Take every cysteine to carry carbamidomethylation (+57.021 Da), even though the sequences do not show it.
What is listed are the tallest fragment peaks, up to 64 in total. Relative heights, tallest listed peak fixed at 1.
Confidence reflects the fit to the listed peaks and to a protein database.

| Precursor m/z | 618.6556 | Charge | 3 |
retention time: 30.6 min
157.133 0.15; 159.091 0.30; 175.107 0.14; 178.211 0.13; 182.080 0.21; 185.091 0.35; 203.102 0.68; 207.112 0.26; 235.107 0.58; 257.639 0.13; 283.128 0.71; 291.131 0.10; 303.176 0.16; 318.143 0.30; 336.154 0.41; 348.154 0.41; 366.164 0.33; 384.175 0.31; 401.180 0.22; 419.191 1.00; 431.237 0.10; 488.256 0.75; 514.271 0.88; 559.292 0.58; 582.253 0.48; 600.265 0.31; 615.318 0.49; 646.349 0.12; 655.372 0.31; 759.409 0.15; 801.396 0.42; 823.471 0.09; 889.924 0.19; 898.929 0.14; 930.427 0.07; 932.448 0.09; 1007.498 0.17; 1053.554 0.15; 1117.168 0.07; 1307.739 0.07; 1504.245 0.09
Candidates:
1. AIDKNIPATEWTPNQR - 90%
PTMs: none
Chemical formula: C81H128N24O26
Calculated monoisotopic mass: 1852.9432 Da
Explained intensity: 24%
Species: Mycolicibacterium smegmatis
Residues the ladder does not order: A1-I6, P7-A8, T9-E10, P13-N14, Q15-R16
Fragment matches: {"y2 +QR": 303.176, "y4 +PN": 514.271, "y4 2+": 257.639, "y5 +T": 615.318, "y6 +W": 801.396, "b6": 655.372, "b8 +PA": 823.471, "b10 +TE": 1053.554, "a2": 157.133, "imm W": 159.091}
Apparently also in the isolation window: KVLICGYGDVGKGCAESLAGQGAR, charge 4, m/z 617.31; its peaks: y4 431.237, y5 488.256, y6 559.292, y8 759.409

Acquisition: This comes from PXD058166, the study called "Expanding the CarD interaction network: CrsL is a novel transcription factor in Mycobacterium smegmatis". The sample was taken from Mycolicibacterium smegmatis. FLAG pull-downs were used to find interaction partners of the essential transcription factor CarD and of ApeB in Mycobacterium smegmatis. Eluates from CarD-FLAG, ApeB-FLAG and untagged wild-type strains were analysed at exponential and stationary growth phase, one run each. Sample conditions: material: cells; genotype: ApeB-FLAG; treatment: anhydrotetracycline induction; dose: 10 ng/mL anhydrotetracycline; time: stationary phase (24 h); medium: Middlebrook 7H9 with 0.2% glycerol and 0.05% Tween 80; extract: anti-FLAG immunoprecipitation eluate. Digestion was done with trypsin. Which instrument and fragmentation? Orbitrap Fusion Lumos and HCD.